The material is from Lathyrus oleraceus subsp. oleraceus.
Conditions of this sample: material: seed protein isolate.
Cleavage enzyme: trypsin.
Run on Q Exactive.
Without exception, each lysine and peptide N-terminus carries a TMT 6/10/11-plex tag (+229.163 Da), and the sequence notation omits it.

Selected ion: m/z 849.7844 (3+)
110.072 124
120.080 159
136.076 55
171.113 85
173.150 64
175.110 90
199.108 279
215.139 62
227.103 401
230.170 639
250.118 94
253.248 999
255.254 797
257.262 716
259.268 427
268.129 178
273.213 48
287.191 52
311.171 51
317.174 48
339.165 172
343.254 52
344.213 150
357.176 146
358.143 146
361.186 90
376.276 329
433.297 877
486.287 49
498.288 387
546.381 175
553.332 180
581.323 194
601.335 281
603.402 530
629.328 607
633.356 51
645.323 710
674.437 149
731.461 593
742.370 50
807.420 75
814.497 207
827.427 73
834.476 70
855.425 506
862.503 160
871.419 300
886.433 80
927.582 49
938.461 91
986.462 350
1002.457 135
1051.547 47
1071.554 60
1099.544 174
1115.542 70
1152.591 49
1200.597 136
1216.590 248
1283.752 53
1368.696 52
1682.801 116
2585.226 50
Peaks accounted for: y1+ +K 376.276, y2+ +G 433.297, y3+ +L 546.381, y4+ +G 603.402, y5+ +A 674.437, y6+ +G 731.461, y7+ +M 862.503, b1+ +G 287.191, b2+ +G 344.213, b4+ +PG 498.288, b5+ +M 629.328, b7+ +PE 855.425, b8+ +M(+15.99) 1002.457, b9+ +L 1115.542, b10+ +T 1216.590, b8-CH4SO+ 938.461, b9-CH4SO+ 1051.547, b10-CH4SO+ 1152.591, a5+ 601.335, a7+ 827.427, PTSA internal 357.176, MPE internal 358.143, tag ion 230.170
Best hit: GGPGMPEM(+15.99)LTPTSAIMGAGLGK
Confidence in the match: 50%
Next best: GGPGM(+15.99)PEMLTPTSAIMGAGLGK 45%
Protein match: dihydroxy-acid dehydratase (KIW84_014941, A0A9D5BNY2)
Residues: 510-531
Species: Pisum sativum
Measured neutral mass: 2546.331 Da